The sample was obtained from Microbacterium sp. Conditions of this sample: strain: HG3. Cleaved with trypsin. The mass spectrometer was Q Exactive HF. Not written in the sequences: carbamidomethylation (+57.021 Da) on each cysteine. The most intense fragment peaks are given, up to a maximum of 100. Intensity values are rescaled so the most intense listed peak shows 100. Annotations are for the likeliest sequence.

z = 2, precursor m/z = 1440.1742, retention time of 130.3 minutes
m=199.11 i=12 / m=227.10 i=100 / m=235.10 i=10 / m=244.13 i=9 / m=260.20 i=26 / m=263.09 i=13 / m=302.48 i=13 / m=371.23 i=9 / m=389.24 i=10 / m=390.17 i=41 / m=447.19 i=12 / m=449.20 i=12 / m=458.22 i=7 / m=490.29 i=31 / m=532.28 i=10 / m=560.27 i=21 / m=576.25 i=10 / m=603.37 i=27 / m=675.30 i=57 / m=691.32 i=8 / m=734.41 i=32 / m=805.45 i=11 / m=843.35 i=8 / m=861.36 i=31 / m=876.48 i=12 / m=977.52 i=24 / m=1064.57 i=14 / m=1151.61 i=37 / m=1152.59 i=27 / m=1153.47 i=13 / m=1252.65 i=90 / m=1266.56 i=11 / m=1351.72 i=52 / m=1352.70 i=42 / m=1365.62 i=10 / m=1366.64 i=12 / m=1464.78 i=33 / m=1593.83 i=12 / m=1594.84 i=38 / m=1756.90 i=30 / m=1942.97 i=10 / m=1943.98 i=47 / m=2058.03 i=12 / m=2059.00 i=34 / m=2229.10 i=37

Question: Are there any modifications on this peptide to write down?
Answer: No reportable modification.

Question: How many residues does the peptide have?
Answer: 26 amino acid residues.

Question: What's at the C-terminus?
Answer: Lysine, symbol K.

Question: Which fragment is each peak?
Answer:
260.20: y2 +LK
389.24: y3 +E
490.29: y4 +T
603.37: y5 +L
734.41: y6 +M
805.45: y7 +A
876.48: y8 +A
977.52: y9 +T
1064.57: y10 +S
1151.61: y11 +S
1252.65: y12 +T
1351.72: y13 +V
1464.78: y14 +L
1593.83: y15 +E
1756.90: y16 +Y
1942.97: y18 +GE
2058.03: y19 +D
263.09: b2 +MM
371.23: y3-18
235.10: a2
199.11: int(PE-28)
227.10: int(PE)
244.13: int(TAA)
390.17: int(PEY)
449.20: int(YGLD)
560.27: int(PEYGL)
675.30: int(PEYGLD)

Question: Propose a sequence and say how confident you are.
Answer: MMPEYGLDGEYELVTSSTAAMLTELK [99%]

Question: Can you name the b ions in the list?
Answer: b2.

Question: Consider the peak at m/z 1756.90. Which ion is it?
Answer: Identity of m/z 1756.90: y16 - the last 16 residues (YELVTSSTAAMLTELK), charge 1+.

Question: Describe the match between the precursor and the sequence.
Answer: Theory gives m/z 1440.1736; the error is then +0.4 ppm.